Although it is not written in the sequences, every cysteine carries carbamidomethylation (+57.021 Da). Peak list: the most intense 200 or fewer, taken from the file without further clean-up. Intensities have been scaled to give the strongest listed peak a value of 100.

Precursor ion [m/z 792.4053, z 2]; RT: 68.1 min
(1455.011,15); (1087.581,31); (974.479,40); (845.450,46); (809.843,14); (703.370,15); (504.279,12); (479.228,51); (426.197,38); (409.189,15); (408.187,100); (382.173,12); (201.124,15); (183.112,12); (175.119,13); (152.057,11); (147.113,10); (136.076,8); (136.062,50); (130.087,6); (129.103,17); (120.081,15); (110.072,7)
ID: [Gln->pyro-Glu]-QVNTALEAAAQLSER
Confidence in the match: 99%
PTMs: cyclisation to pyroglutamate on the N-terminus; Formula: C66H110N20O25; Precursor error: +0.6 ppm; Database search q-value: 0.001; Protein: Acetoin:2,6-dichlorophenolindophenol oxidoreductase subunit beta (acoB, O34591); Position in protein: 225-239; Taxon: Bacillus subtilis; Observed mass: 1582.796 Da
Marked peaks:
b4-H2O 408.187
b5-H2O 479.228
y8 845.450
y9 974.479
b4 426.197
y10 1087.581
b4-H2O M+1 409.189
int. LS 201.124
y6 703.370
y1 175.119
a2 183.112
y4 504.279

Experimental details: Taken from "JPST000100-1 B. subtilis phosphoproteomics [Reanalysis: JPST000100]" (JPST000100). The sample derives from Bacillus subtilis. The sample: extract: phosphopeptide enrichment. Enzyme used for proteolysis: trypsin. Instrument for these spectra: TripleTOF 5600.